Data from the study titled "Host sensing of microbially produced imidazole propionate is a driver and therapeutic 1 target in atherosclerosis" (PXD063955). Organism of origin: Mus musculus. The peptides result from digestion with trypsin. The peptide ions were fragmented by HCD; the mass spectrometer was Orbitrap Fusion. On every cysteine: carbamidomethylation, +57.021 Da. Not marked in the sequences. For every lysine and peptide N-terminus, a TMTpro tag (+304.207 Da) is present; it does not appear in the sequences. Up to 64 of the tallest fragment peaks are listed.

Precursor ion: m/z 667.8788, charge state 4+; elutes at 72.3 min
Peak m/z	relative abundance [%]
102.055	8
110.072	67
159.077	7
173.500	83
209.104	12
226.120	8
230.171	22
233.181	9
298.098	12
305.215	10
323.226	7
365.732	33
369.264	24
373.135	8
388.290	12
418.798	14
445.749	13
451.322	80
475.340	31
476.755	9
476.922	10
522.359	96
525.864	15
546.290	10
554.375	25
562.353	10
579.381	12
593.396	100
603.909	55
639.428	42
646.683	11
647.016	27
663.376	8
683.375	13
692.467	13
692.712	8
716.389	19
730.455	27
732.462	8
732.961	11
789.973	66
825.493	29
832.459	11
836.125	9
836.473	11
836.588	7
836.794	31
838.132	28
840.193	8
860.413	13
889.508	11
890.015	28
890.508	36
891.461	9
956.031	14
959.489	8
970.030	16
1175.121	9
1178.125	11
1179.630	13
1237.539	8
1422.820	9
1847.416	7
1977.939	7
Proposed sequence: KVLTGVAGEDAECHAAK
Est. probability: 0.99
Could also be: none close
Mass error: +0.9 ppm
Backbone bonds with an ion: 15 of 16
Taxon: Mus musculus
Neutral mass: 2667.486 Da
Order not fixed by the main ion series: G8-E9
Fragment ions: [(593.396, "y_3"), (522.359, "y_2"), (451.322, "y_1"), (110.072, "imm H"), (789.973, "b_10(2+)"), (603.909, "b_6(2+)"), (639.428, "b_7(2+)"), (365.732, "y_4(2+)"), (475.340, "b_3(2+)"), (825.493, "b_11(2+)"), (890.015, "b_12(2+)"), (730.455, "y_4"), (554.375, "b_5(2+)"), (369.264, "b_1(2+)"), (716.389, "b_15(3+)"), (970.030, "b_13(2+)"), (525.864, "b_4(2+)"), (418.798, "b_2(2+)"), (445.749, "y_5(2+)"), (298.098, "CH internal"), (209.104, "HA internal"), (732.961, "b_9(2+) isotope"), (305.215, "intact tag"), (663.376, "parent-H2O(4+)"), (102.055, "imm E"), (692.712, "b_14(3+)"), (373.135, "AGED internal"), (732.462, "b_9(2+)"), (836.588, "b_2"), (159.077, "TG internal")]